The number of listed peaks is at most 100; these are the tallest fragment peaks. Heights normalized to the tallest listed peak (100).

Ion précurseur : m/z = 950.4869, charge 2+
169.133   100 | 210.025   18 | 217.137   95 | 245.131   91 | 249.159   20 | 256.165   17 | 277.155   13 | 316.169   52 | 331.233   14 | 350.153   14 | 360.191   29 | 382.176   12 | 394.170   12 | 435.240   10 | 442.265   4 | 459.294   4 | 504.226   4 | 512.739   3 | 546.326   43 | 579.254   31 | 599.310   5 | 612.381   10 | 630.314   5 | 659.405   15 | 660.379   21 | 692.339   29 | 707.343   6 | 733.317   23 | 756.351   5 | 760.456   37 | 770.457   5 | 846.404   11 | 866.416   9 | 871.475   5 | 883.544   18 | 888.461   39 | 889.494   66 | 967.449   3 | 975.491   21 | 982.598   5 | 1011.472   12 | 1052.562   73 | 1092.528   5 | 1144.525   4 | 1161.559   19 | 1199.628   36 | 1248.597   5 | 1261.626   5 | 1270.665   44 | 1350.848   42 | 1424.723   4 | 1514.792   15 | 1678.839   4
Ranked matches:
1. YLTVYVWSPVIGQC[Carbamidomethyl]SK 90%
Error: -0.4 ppm; Matched intensity: 18%; Backbone bonds with an ion: 7 of 15; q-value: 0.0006; Source protein: A disintegrin and metalloproteinase with thrombospondin motifs 13 (adamts13, A0A1S3NJZ7); Location: 1022-1037; Taxon: Salmo salar; Neutral mass: 1898.959 Da
Fragment annotation: 394.170 = y3 +C[Carbamidomethyl]SK | 579.254 = y5 +GQ | 692.339 = y6 +I | 888.461 = y8 +PV | 975.491 = y9 +S | 1161.559 = y10 +W | 277.155 = b2 +YL | 504.226 = y4-H2O | 360.191 = b3-H2O | 249.159 = a2

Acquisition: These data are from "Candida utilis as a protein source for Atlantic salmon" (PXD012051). The material is from Salmo salar. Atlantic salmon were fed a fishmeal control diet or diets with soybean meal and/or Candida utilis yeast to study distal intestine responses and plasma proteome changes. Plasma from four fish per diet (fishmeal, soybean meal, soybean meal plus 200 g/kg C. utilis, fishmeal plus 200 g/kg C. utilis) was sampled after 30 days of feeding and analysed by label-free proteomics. Plasma diluted to 40 µg protein, in-solution trypsin digestion, ZipTip C18 cleanup; nanoLC on 50 cm Acclaim PepMap C18 coupled to Q Exactive, DDA top-10 HCD, label-free MS1 quantification with MaxQuant. Sample details: material: blood plasma. The digesting enzyme was trypsin. The mass spectrometer was Q Exactive.